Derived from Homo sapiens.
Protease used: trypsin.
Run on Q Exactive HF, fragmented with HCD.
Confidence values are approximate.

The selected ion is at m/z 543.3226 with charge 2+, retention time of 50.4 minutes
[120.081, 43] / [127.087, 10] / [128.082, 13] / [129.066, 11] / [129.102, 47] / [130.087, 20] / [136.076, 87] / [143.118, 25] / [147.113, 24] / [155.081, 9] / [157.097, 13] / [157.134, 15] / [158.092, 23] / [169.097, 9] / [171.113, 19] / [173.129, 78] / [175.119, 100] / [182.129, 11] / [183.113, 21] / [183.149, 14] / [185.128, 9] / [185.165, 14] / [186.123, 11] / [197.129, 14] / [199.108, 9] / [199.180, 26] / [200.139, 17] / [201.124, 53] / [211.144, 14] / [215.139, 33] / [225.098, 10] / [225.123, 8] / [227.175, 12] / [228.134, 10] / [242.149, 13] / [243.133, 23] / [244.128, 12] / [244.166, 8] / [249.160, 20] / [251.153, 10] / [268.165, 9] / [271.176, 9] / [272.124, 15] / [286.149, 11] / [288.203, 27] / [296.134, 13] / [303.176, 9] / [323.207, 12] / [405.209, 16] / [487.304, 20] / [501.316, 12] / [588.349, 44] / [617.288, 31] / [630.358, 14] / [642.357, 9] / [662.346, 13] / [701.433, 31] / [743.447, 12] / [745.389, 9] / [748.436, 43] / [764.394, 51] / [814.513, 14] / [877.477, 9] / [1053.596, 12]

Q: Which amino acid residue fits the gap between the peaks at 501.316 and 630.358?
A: Spacing 129.042 -> glutamate (E), residue mass 129.043.

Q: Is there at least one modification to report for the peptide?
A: No modification to report.

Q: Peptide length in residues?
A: Residue count: 9.

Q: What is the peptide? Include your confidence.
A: KDVLEGRLR (0.99)

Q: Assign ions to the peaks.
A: 175.119 = y1, 288.203 = y2, 501.316 = y4, 630.358 = y5, 743.447 = y6, 244.128 = b2, 642.357 = b6, 158.092 = y1-NH3, 271.176 = y2-NH3

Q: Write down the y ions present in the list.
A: y1, y2, y4, y5 and y6.

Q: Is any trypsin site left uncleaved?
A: 2 altogether: after K1 and R7.

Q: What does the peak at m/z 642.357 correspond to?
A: The signal at m/z 642.357 is annotated b6: the first 6 residues (KDVLEG), charge 1+.

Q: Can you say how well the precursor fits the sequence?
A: The m/z should be 543.3249 in theory, so the error is -4.3 ppm.